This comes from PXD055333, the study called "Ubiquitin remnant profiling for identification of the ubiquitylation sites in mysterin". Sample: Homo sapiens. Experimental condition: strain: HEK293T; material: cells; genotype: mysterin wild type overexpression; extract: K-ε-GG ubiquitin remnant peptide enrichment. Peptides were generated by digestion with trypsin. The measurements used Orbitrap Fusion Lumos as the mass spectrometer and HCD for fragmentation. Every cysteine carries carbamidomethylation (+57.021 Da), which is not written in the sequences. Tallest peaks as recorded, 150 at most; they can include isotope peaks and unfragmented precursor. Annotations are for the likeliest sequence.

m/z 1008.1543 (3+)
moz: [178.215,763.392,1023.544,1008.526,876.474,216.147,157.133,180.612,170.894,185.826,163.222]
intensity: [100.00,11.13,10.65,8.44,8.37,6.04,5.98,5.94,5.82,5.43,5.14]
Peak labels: 763.392 [y7] | 876.474 [y8] | 1023.544 [y9] | 157.133 [a2]
Proposed sequence: ALDSDMQTLVYENYNK(+114.04)FISATDTIR, 0.60
Observed mass: 3021.441 Da